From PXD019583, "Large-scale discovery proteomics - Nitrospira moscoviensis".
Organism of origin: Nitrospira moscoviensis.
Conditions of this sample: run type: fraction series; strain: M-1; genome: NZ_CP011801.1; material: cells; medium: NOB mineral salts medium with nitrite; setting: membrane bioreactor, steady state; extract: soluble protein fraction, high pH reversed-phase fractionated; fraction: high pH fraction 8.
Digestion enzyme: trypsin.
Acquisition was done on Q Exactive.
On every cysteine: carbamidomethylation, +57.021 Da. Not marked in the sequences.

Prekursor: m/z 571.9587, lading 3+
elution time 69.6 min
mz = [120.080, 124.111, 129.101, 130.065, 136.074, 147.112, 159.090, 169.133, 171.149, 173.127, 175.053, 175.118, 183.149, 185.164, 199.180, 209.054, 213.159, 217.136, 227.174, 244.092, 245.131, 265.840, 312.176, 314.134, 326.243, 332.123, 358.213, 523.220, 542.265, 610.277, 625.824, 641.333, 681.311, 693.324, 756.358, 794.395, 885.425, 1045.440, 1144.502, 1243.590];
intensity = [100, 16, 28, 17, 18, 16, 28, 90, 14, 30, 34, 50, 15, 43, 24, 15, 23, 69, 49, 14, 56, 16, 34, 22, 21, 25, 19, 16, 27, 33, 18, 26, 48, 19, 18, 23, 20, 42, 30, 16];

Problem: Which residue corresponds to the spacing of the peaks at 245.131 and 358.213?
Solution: The peaks are 113.082 apart, matching leucine or isoleucine (L/I) with residue mass 113.084.

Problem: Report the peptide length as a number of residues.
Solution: It contains 14 residues.

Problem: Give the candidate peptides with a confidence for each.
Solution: LMILVVCEDVTEHR (0.99)

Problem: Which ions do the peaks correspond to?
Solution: 175.12 -> y1, 312.18 -> y2, 542.27 -> y4, 641.33 -> y5, 756.36 -> y6, 1045.44 -> y8, 523.22 -> y8²⁺, 1144.50 -> y9, 245.13 -> b2, 358.21 -> b3, 217.14 -> a2, 326.24 -> int. ILV

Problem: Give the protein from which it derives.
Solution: histidine kinase (NITMOv2_0513, A0A0K2G7X2), residues 307 to 320.